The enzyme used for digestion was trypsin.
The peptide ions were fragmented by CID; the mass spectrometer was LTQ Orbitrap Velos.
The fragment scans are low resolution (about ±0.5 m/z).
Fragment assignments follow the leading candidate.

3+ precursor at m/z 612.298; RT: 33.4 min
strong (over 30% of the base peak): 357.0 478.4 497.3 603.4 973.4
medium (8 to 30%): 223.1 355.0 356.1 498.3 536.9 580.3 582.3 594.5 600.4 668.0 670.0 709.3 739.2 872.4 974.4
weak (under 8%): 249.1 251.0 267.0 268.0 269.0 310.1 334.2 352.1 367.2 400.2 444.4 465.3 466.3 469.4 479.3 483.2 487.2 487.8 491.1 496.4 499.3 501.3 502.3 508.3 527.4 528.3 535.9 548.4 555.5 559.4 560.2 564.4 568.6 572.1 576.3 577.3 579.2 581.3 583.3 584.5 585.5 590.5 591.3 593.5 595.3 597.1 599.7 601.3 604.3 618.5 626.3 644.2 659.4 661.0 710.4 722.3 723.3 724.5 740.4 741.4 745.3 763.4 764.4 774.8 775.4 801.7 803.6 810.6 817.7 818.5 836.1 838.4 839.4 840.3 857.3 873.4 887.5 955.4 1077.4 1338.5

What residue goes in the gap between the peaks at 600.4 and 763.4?
Spacing 163.0 -> tyrosine (Y), residue mass 163.1.

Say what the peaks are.
y4 400.2 | y8++ 444.4 | b5-H2O 483.2 | y5 497.3 | y5 isotope 498.3 | b5 501.3 | y9++ 508.3 | y10++ 536.9 | b6-H2O 582.3 | b6 600.4 | b6 isotope 601.3 | y11++ 618.5 | y6 626.3 | y12++ 668.0 | b12++ 670.0 | b13-H2O++ 709.3 | y13++ 724.5 | b7 763.4 | b7 isotope 764.4 | y15++ 810.6 | y8 887.5 | b12 1338.5

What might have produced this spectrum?
#1 SQATLVYGQM(ox)NEPPGAR 0.99

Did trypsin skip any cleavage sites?
It has none.